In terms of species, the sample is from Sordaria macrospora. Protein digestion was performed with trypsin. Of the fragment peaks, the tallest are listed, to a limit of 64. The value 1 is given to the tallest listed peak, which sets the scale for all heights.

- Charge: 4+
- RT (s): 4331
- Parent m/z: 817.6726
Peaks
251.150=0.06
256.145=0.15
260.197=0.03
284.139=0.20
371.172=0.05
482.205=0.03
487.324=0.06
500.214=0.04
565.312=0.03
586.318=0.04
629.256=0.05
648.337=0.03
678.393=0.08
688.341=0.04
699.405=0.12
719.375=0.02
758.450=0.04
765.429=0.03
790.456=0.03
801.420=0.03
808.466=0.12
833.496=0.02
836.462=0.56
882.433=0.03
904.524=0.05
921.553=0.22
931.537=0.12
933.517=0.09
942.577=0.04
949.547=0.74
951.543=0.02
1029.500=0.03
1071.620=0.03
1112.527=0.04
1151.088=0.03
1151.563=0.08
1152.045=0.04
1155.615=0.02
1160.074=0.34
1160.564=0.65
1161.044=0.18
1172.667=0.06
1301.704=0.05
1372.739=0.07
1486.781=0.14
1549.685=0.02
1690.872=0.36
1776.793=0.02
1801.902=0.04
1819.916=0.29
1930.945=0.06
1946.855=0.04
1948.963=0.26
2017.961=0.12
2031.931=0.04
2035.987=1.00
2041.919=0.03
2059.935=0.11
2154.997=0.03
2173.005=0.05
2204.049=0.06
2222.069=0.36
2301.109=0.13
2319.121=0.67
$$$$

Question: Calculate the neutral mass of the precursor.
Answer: The m/z less the proton mass (1.00728), all multiplied by 4, is 3266.661 Da.

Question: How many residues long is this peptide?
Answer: Residue count: 29.

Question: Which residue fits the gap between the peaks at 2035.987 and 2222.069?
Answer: With a residue mass of 186.079, tryptophan (W) matches the gap of 186.082.

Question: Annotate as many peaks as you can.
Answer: 260.197 is y2 +IK, 487.324 is y4 +NL, 758.450 is y6 +RD, 942.577 is y8 +AI, 1071.620 is y9 +E, 1172.667 is y10 +T, 1301.704 is y11 +E, 1372.739 is y12 +A, 1486.781 is y13 +N, 1690.872 is y15 +GF, 1819.916 is y16 +E, 1948.963 is y17 +E, 2035.987 is y18 +S, 2222.069 is y19 +W, 2319.121 is y20 +P, 1160.074 is y20²⁺, 251.150 is b2 +HL, 565.312 is b5 +KGE, 678.393 is b6 +L, 765.429 is b7 +S, 836.462 is b8 +A, 949.547 is b9 +I, 1801.902 is y16-H2O, 1930.945 is y17-H2O, 2204.049 is y19-H2O, 2301.109 is y20-H2O, 931.537 is b9-H2O, 882.433 is b16-H2O²⁺, 808.466 is a8, 921.553 is a9, 256.145 is internal PW-CO, 284.139 is internal PW, 371.172 is internal PWS, 500.214 is internal PWSE, 629.256 is internal PWSEE

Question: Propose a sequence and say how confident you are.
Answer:
#1 HLKGELSAIPWSEEGFNAETEAIRDNLIK | firm, 99%

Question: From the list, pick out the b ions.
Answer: b2, b5, b6, b7, b8 and b9.